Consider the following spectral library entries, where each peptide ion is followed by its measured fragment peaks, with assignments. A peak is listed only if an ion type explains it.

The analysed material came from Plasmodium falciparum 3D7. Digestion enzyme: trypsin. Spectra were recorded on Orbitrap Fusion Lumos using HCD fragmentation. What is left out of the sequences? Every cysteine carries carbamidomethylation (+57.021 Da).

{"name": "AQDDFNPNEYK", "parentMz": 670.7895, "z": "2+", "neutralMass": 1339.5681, "mz": [120.081, 129.102, 130.086, 136.076, 147.113, 172.108, 183.077, 200.103, 212.103, 244.093, 262.118, 298.103, 310.176, 315.130, 341.145, 378.129, 413.130, 421.209, 430.156, 439.219, 455.189, 492.172, 504.208, 553.262, 626.266, 632.305, 633.288, 650.314, 747.329, 764.356, 911.424, 1026.456, 1124.456, 1141.479, 1252.516], "intensity": [2629, 630, 529, 1086, 1159, 1036, 5225, 6094, 1467, 1356, 775, 679, 2216, 981, 3779, 519, 481, 914, 723, 947, 737, 670, 1123, 756, 812, 614, 1038, 10000, 558, 2454, 1649, 1639, 482, 5225, 950], "ann": ["imm F", "y1-H2O", "y1-NH3", "imm Y", "y1", "a2", "b2-NH3", "b2", "int NP", "int QD", "int FN", "b3-NH3", "y2", "b3", "int PNE", "int DDF", "b4-NH3", "y3-H2O", "b4", "y3", "int NPNE", "int DDFN", "int PNEY", "y4", "y10-H2O^2", "y5-H2O", "y5-NH3", "y5", "y6-NH3", "y6", "y7", "y8", "y9-NH3", "y9", "y10-NH3"]}
Confidence: almost certain, 99%